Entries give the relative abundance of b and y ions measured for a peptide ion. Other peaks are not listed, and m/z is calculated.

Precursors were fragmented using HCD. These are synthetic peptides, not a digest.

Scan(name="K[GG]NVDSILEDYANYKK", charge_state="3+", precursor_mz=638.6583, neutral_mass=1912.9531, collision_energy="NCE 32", ms2=[(771.400,999,"b6+"),(1030.484,789,"y8+"),(901.441,769,"y7+"),(658.315,729,"b5+"),(623.351,539,"y5+"),(786.414,509,"y6+"),(1143.568,370,"y9+"),(552.314,330,"y4+"),(275.208,240,"y2+"),(438.271,220,"y3+"),(572.288,220,"y9++"),(456.257,200,"b3+"),(571.283,190,"b4+"),(884.484,180,"b7+"),(393.711,170,"y6++"),(147.113,160,"y1+"),(357.188,140,"b2+"),(451.224,110,"y7++"),(515.746,110,"y8++"),(1128.553,80,"b9+"),(779.393,60,"y13++"),(329.661,50,"b5++"),(672.346,50,"y11++"),(729.859,50,"y12++"),(836.415,40,"y14++"),(1343.684,30,"y11+"),(1458.711,30,"y12+"),(286.145,20,"b4++"),(386.203,20,"b6++"),(442.745,20,"b7++"),(564.780,20,"b9++"),(628.830,20,"y10++"),(1256.652,20,"y10+")])

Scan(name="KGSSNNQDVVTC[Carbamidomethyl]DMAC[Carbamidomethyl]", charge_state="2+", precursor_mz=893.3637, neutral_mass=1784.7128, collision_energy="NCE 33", ms2=[(179.048,999,"y1+"),(250.086,559,"y2+"),(1029.496,509,"b10+"),(930.428,410,"b9+"),(831.359,290,"b8+"),(1130.544,100,"b11+"),(416.183,90,"b8++"),(565.775,90,"b11++"),(1405.601,90,"b13+"),(381.126,70,"y3+"),(588.274,60,"b6+"),(716.332,60,"b7+"),(465.717,50,"b9++"),(515.252,40,"b10++"),(474.231,30,"b5+"),(496.153,30,"y4+"),(757.231,30,"y6+")])

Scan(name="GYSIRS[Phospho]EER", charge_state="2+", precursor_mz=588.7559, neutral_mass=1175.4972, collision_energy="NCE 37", ms2=[(304.162,999,"y2+"),(175.119,879,"y1+"),(221.092,310,"b2+"),(308.124,260,"b3+"),(421.208,130,"b4+"),(433.204,130,"y3+"),(577.309,130,"b5+"),(478.714,50,"y7++"),(1002.393,40,"b8+")])

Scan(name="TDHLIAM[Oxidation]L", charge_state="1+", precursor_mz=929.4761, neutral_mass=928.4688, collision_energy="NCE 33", ms2=[(354.141,999,"b3+"),(467.225,979,"b4+"),(580.309,410,"b5+"),(651.346,250,"b6+"),(798.381,80,"b7+"),(713.401,50,"y6+"),(350.174,40,"y3+"),(279.137,30,"y2+")])

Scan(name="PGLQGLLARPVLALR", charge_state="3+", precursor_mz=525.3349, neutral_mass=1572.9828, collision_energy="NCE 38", ms2=[(738.972,999,"y14++"),(653.919,500,"y12++"),(589.890,490,"y11++"),(155.081,440,"b2+"),(710.462,270,"y13++"),(175.119,250,"y1+"),(668.445,230,"y6+"),(268.166,110,"b3+"),(504.837,80,"y9++"),(561.380,50,"y10++"),(396.224,40,"b4+"),(448.295,40,"y8++"),(359.240,20,"y3+"),(472.324,20,"y4+"),(288.203,10,"y2+"),(412.777,10,"y7++"),(453.780,10,"b9++"),(608.382,10,"b12++")])

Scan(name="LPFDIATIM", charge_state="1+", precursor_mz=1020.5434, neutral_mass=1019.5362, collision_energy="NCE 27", ms2=[(473.239,999,"b4+"),(586.324,480,"b5+"),(657.361,370,"b6+"),(758.408,360,"b7+"),(871.492,290,"b8+"),(211.144,120,"b2+"),(907.459,90,"y8+"),(263.142,40,"y2+"),(358.213,40,"b3+")])

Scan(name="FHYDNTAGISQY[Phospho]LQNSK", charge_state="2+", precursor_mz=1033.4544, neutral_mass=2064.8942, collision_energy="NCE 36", ms2=[(285.135,999,"b2+"),(448.198,220,"b3+"),(348.188,190,"y3+"),(589.330,140,"y5+"),(1047.451,140,"y8+"),(234.145,120,"y2+"),(476.246,110,"y4+"),(906.374,110,"b8+"),(563.225,90,"b4+"),(832.360,90,"y6+"),(1217.556,90,"y10+"),(1019.458,80,"b9+"),(147.113,60,"y1+"),(677.268,60,"b5+"),(778.315,60,"b6+"),(849.353,50,"b7+"),(1160.535,20,"y9+"),(1288.593,20,"y11+")])

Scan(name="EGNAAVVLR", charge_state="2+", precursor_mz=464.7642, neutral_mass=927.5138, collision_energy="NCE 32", ms2=[(486.340,999,"y4+"),(557.377,909,"y5+"),(387.271,639,"y3+"),(628.414,380,"y6+"),(175.119,310,"y1+"),(288.203,200,"y2+"),(301.114,130,"b3+"),(742.457,120,"y7+"),(799.478,90,"y8+"),(187.071,70,"b2+"),(372.151,30,"b4+"),(443.188,20,"b5+")])

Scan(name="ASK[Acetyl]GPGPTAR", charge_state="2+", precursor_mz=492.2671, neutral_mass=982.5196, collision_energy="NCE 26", ms2=[(655.352,999,"y7+"),(598.331,629,"y6+"),(413.233,480,"y8++"),(483.256,190,"b5+"),(456.749,150,"y9++"),(386.203,140,"b4+"),(329.182,90,"b3+"),(825.458,90,"y8+"),(444.257,80,"y4+"),(299.669,50,"y6++"),(501.278,50,"y5+"),(159.076,40,"b2+"),(175.119,30,"y1+"),(246.156,30,"y2+"),(540.278,10,"b6+")])

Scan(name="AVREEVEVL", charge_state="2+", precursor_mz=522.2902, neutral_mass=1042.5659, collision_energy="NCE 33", ms2=[(813.410,999,"b7+"),(684.367,190,"b6+"),(132.102,160,"y1+"),(585.299,160,"b5+"),(912.479,160,"b8+"),(231.170,110,"y2+"),(327.214,20,"b3+"),(407.209,20,"b7++"),(293.153,10,"b5++"),(342.687,10,"b6++")])

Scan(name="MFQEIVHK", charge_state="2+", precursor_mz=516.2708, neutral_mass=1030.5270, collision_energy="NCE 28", ms2=[(753.425,999,"y6+"),(900.494,519,"y7+"),(450.751,490,"y7++"),(625.367,440,"y5+"),(147.113,350,"y1+"),(279.116,340,"b2+"),(284.172,310,"y2+"),(377.216,180,"y6++"),(496.324,170,"y4+"),(383.240,140,"y3+"),(885.429,110,"b7+"),(407.175,100,"b3+"),(536.217,100,"b4+"),(649.301,40,"b5+"),(748.370,40,"b6+")])